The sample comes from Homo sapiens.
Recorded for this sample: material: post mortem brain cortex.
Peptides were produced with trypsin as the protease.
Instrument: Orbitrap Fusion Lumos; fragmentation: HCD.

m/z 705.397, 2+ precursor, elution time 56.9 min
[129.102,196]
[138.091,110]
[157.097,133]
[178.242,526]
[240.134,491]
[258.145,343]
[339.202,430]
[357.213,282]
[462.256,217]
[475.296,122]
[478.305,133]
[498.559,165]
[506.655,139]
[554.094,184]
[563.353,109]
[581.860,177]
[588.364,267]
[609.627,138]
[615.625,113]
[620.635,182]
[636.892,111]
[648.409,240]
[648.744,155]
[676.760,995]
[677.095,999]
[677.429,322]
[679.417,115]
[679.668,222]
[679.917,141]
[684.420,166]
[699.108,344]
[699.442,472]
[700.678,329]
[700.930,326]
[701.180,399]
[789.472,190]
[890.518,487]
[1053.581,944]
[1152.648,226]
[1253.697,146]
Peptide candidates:
  [Carbamyl]-LTVYTTLIDVTK (85%)
  something else (15%)
Calculated monoisotopic mass: 1408.7813 Da
Backbone bonds with an ion: 6 of 11
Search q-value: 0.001
Organism: Homo sapiens
Precursor neutral mass: 1408.779 Da
Residues the ladder does not order: T6-I8, D9-K12
Ions assigned:
[129.102,196] "a_1"
[138.091,110] "?"
[157.097,133] "b_1"
[178.242,526] "?"
[240.134,491] "b_2-H2O"
[258.145,343] "b_2"
[339.202,430] "b_3-H2O"
[357.213,282] "b_3"
[462.256,217] "y_4"
[475.296,122] "?"
[478.305,133] "?"
[498.559,165] "?"
[506.655,139] "?"
[554.094,184] "?"
[563.353,109] "?"
[581.860,177] "?"
[588.364,267] "?"
[609.627,138] "?"
[615.625,113] "?"
[620.635,182] "?"
[636.892,111] "?"
[648.409,240] "?"
[648.744,155] "?"
[676.760,995] "?"
[677.095,999] "?"
[677.429,322] "?"
[679.417,115] "?"
[679.668,222] "?"
[679.917,141] "?"
[684.420,166] "?"
[699.108,344] "?"
[699.442,472] "?"
[700.678,329] "?"
[700.930,326] "?"
[701.180,399] "?"
[789.472,190] "y_7"
[890.518,487] "y_8"
[1053.581,944] "y_9"
[1152.648,226] "y_10"
[1253.697,146] "y_11"